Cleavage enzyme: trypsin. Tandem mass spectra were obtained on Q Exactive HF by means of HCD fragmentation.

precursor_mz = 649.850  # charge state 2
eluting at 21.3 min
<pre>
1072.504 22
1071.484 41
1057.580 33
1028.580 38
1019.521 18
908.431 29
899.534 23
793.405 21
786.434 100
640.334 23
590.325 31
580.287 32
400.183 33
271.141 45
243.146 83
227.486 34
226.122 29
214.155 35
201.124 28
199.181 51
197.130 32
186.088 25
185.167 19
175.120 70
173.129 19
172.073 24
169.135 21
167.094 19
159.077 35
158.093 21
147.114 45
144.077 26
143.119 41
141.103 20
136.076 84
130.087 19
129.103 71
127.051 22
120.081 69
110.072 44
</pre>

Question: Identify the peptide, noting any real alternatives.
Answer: (cam)-NVEIPVSQLDK [85%]

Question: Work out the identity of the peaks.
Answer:
mz,ion
147.114,y1
590.325,y5
786.434,y7
899.534,y8
1028.580,y9
172.073,b1
271.141,b2
400.183,b3
129.103,y1-18
130.087,y1-17
144.077,a1
243.146,a2
640.334,internal-PVSQLD

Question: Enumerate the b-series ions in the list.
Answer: b1, b2 and b3.

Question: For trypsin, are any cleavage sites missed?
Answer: No site was missed.

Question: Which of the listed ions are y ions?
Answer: y1, y5, y7, y8 and y9.